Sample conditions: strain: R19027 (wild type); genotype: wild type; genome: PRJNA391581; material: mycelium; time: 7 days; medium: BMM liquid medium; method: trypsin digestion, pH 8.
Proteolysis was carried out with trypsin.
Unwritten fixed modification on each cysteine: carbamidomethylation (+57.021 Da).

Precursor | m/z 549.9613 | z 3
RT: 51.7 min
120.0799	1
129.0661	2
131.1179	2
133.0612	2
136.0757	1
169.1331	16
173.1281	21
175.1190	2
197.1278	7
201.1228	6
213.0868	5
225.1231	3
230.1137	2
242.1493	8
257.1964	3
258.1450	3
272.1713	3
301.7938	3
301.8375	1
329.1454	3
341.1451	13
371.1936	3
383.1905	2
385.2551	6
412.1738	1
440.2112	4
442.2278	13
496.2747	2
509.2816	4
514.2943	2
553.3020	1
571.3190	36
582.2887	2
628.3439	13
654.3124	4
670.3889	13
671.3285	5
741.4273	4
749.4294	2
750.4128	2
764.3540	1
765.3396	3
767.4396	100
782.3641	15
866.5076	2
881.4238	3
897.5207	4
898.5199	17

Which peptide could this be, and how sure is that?
LQEAPDQVPVGELPR
Chance of being right: 99%
Runners-up: none found

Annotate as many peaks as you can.
175.1190 y1
272.1713 y2
385.2551 y3
514.2943 y4
571.3190 y5
670.3889 y6
767.4396 y7
866.5076 y8
242.1493 b2
371.1936 b3
442.2278 b4
654.3124 b6
782.3641 b7
881.4238 b8
553.3020 y5-H2O
749.4294 y7-H2O
750.4128 y7-NH3
225.1231 b2-NH3
764.3540 b7-H2O
765.3396 b7-NH3
169.1331 internal-VP-CO
197.1278 internal-VP
213.0868 internal-PD
329.1454 internal-QEA
341.1451 internal-PDQ
383.1905 internal-PVGE
440.2112 internal-PDQV
496.2747 internal-PVGEL
Likely also present: TVGVLPPTWK (2+), giving b2 201.1228, b3 258.1450, y5 628.3439, y6 741.4273, y8 897.5207